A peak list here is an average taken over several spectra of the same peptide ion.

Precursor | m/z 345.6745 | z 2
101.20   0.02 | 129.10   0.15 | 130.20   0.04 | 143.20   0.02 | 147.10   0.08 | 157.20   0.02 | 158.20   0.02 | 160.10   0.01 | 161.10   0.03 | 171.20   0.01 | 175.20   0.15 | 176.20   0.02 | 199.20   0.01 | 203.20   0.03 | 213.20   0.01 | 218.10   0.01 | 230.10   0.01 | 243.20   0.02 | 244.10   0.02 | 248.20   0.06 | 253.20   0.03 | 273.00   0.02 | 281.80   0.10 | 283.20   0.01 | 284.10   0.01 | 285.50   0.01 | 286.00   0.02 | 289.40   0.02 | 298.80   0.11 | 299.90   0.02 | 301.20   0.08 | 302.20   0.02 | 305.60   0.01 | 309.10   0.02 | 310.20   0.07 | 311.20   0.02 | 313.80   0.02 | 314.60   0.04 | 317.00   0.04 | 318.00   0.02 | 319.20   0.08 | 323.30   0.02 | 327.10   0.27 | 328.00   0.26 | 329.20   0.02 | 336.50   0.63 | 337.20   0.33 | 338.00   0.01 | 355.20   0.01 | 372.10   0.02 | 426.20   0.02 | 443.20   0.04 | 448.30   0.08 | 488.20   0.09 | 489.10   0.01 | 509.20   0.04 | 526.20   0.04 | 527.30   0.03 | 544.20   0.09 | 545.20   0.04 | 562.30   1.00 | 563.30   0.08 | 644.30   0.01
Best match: GANEATK
P(correct): 0.99
PTMs: none
Elemental formula: C27H47N9O12
Theoretical neutral mass: 689.3344 Da
Share of listed intensity explained: 55%
Bond coverage: 5 of 6
Protein: 13 kDa ribonucleoprotein-associated protein (snu13, O74690)
Location: 35-41
Organism: Schizosaccharomyces pombe
Residues the ladder does not order: G1-A2
Fragment assignments:
| m/z | ion |
|---|---|
| 101.20 | a_2 |
| 129.10 | b_2 |
| 147.10 | y_1 |
| 248.20 | y_2 |
| 281.80 | y_5++ |
| 301.20 | y_3-H2O |
| 319.20 | y_3 |
| 336.50 | prec-H2O++ |
| 372.10 | b_4 |
| 443.20 | b_5 |
| 448.30 | y_4 |
| 526.20 | b_6-H2O |
| 544.20 | b_6 |
| 562.30 | y_5 |
| 563.30 | y_5 iso1 |

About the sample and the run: The origin of the sample is Schizosaccharomyces pombe. Frag. method: CID. Fragment masses are of low resolution, good to about 0.5 m/z.